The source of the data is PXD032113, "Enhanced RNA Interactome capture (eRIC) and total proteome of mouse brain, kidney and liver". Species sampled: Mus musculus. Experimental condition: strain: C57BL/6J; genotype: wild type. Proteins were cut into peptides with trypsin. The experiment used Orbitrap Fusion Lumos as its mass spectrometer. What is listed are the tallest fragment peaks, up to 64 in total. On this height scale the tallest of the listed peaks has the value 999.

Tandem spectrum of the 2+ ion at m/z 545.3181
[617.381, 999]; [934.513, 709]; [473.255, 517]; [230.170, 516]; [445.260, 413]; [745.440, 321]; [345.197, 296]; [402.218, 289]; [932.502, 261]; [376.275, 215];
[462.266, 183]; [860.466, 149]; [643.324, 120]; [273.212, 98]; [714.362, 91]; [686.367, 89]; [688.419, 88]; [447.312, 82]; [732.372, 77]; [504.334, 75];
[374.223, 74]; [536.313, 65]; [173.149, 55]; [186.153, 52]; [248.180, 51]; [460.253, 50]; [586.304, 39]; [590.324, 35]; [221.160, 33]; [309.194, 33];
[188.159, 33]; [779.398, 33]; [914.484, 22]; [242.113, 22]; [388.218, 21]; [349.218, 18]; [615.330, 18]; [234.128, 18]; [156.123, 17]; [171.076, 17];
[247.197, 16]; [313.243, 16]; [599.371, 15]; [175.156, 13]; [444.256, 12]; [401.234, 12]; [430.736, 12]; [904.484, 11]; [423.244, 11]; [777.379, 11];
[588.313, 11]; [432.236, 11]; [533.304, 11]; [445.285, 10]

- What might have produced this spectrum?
  [+229.1629]-DGAP[+15.9949]GAK[+229.1629] - 0.90

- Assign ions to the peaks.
  y1+: 376.275
y2+: 447.312
y3+: 504.334
y4+: 617.381
y4++: 309.194
y5+: 688.419
y6+: 745.440
b1+: 345.197
b2+: 402.218
b3+: 473.255
b4+: 586.304
b5+: 643.324
b6+: 714.362
y4-H2O+: 599.371
a2+: 374.223
a3+: 445.260
a5+: 615.330
a6+: 686.367
precursor-H2O++: 536.313
internal P[+15.9949]G: 171.076
internal GAP[+15.9949]: 242.113
tag ion: 230.170

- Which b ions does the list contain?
  b1, b2, b3, b4, b5 and b6.

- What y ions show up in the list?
  y1, y2, y3, y4, y5 and y6.

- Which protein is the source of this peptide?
  Collagen alpha-1(I) chain (Col1a1, P11087), residues 1016 to 1022; the same sequence is also encoded elsewhere (other genes: 1).

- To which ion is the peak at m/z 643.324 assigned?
  m/z 643.324 represents b5+, namely the first 5 residues (DGAPG), charge 1+.